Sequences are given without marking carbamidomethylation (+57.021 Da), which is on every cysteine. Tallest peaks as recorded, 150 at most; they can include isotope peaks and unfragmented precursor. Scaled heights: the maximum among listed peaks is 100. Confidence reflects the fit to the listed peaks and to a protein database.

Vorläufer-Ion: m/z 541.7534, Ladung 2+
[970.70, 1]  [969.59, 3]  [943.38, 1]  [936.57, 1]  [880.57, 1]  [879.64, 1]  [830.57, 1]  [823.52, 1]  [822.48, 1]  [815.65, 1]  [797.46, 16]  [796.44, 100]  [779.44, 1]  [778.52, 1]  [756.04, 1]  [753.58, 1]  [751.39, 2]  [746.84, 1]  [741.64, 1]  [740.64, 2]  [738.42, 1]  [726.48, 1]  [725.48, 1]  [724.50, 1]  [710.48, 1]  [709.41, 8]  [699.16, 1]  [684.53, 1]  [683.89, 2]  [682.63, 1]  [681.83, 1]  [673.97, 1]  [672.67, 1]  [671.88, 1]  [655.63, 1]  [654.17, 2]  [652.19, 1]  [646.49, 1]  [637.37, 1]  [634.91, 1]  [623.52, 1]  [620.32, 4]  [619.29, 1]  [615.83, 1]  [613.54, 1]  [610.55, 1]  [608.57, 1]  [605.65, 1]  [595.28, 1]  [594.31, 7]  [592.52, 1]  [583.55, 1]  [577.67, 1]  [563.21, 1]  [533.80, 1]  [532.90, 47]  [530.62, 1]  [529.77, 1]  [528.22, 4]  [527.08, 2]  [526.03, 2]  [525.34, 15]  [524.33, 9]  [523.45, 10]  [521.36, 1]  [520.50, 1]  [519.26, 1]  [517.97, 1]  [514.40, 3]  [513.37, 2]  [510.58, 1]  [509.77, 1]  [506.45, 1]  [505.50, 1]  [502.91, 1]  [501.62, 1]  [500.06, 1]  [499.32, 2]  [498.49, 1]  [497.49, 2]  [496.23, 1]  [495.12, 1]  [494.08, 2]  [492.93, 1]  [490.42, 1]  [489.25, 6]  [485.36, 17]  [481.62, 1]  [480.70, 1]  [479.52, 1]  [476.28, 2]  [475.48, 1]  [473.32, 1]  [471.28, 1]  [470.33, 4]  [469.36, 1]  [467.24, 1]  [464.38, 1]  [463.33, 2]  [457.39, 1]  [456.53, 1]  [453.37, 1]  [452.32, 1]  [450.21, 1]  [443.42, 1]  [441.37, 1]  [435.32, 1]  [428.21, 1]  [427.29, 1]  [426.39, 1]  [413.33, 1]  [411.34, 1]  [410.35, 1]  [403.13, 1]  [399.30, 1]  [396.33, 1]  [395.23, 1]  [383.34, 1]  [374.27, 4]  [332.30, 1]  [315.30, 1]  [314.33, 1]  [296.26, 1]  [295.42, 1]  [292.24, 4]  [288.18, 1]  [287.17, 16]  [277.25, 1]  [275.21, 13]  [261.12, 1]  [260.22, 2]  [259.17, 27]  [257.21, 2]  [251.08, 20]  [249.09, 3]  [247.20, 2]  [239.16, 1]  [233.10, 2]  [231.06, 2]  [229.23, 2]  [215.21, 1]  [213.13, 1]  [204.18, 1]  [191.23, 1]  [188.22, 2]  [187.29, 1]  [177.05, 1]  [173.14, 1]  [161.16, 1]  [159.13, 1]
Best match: [Delta:H(2)C(2)]-IFSDMMQGK
ID confidence: 80%
Close rivals: none
Observed mass: 1081.492 Da
Marked peaks:
259.17,a2+
287.17,b2+
374.27,b3+
489.25,b4+
490.42,b4+ 13C
532.90,parent-H2O++
594.31,y5+
595.28,y5+ 13C
620.32,b5+
709.41,y6+
710.48,y6+ 13C
751.39,b6+
796.44,y7+
797.46,y7+ 13C

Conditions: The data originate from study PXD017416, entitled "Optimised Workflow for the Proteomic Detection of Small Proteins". The sample derives from Bacillus subtilis subsp. subtilis str. 168. Sample details: strain: 168 trp+; material: cells (intracellular proteins); extract: Lys-C digest; method: LTQ Orbitrap Elite, CID. Fragmentation: CID. MS2 resolution: low (0.5 m/z tolerance).